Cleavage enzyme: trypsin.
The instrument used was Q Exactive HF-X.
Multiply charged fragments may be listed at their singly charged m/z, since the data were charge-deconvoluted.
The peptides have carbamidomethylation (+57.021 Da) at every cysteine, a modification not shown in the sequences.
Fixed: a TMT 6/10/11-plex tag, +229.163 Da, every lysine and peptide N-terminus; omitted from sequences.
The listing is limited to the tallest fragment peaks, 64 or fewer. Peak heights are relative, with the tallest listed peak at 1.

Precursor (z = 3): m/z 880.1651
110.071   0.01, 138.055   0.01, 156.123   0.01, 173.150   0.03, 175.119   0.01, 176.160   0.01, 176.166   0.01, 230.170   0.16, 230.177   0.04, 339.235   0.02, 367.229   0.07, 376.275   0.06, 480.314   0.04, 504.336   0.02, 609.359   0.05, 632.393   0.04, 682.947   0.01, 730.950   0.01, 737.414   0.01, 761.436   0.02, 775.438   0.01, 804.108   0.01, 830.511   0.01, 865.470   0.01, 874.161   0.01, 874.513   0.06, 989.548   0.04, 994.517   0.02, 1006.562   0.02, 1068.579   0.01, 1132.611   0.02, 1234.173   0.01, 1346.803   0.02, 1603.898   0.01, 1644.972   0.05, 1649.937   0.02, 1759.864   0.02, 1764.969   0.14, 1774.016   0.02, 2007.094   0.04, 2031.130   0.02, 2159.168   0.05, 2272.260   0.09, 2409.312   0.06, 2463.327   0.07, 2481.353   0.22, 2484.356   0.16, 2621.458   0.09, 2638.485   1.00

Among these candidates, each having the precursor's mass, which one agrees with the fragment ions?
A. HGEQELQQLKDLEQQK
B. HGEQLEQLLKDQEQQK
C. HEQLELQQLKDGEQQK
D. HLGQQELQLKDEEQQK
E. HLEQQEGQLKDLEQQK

The answer is HLEQQEGQLKDLEQQK, option E. A count of matched b and y ions gives 12 for A, 7 for B, 8 for C, 10 for D and 20 for E.

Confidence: almost certain
Annotated peaks: 376.28: y1, 504.34: y2, 632.39: y3, 761.44: y4, 874.51: y5, 989.55: y6, 1346.80: y7, 1644.97: y10, 1774.02: y11, 2159.17: y14, 2272.26: y15, 367.23: b1, 480.31: b2, 609.36: b3, 737.41: b4, 865.47: b5, 994.52: b6, 1649.94: b10, 1764.97: b11, 2007.09: b13, 1006.56: y13-H2O²⁺, 339.24: a1, 874.16: parent-H2O³⁺, 2638.49: parent, 110.07: immonium H, 230.17: intact tag